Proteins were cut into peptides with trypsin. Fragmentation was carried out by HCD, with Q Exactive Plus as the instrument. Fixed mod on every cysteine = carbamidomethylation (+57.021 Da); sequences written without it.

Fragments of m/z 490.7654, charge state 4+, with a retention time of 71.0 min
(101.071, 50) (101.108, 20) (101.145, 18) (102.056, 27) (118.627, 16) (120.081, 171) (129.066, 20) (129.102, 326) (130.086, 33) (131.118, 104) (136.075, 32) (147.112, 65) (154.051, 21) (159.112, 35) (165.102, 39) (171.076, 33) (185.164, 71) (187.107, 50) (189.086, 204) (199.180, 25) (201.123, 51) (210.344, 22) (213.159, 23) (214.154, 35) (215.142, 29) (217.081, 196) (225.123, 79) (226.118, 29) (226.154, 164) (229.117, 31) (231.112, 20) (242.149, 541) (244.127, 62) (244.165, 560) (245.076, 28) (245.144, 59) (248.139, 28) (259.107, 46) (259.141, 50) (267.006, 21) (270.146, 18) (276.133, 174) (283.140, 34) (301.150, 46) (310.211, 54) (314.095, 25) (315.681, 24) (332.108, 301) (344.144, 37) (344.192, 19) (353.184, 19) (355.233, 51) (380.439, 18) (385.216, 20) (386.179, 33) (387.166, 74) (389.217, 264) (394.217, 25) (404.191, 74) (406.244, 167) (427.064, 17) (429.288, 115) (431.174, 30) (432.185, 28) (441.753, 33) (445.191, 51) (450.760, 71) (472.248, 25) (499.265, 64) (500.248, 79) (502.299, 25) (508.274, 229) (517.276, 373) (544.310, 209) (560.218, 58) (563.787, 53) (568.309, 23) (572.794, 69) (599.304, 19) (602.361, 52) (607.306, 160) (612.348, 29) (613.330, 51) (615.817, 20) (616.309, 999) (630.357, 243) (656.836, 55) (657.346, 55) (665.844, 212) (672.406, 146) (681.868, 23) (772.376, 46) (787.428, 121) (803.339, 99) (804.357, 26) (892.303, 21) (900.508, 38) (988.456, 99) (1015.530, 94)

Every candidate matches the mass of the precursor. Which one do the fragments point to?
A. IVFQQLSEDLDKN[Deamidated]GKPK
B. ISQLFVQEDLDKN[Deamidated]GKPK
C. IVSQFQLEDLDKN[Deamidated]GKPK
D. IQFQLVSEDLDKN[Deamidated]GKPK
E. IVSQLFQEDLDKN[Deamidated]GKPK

D; IQFQLVSEDLDKN[Deamidated]GKPK. b and y ion matches: 15 for A, 14 for B, 14 for C, 18 for D and 14 for E.

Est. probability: 0.98
Fragment assignments:
101.071,immonium Q
101.108,immonium K
102.056,immonium E
120.081,immonium F
129.102,y1-H2O+
130.086,y1-NH3+
147.112,y1+
159.112,int VS-CO
185.164,int LV-CO
187.107,int VS
189.086,int SE-CO
201.123,int DL-CO
213.159,int LV
214.154,a2+
215.142,y4++
217.081,int SE
225.123,b2-NH3+
226.154,y2-H2O+
229.117,int DL
242.149,b2+
244.127,int DK
244.165,y2+
245.076,int ED
248.139,int QF-CO
276.133,int QF
301.150,int KN[Deamidated]G
314.095,int SED-H2O
332.108,int SED
344.144,int DLD
355.233,y3-NH3+
385.216,y7-H2O++
389.217,b3+
394.217,y7++
404.191,int QFQ
431.174,int VSED
441.753,y8-H2O++
445.191,int SEDL
450.760,y8++
499.265,b4-H2O+
500.248,b4-NH3+
508.274,y9++
517.276,b4+
544.310,y5+
563.787,y10-H2O++
572.794,y10++
602.361,a5+
607.306,y11-H2O++
612.348,b5-H2O+
613.330,b5-NH3+
616.309,y11++
630.357,b5+
656.836,y12-H2O++
665.844,y12++
672.406,y6+
787.428,y7+
900.508,y8+
1015.530,y9+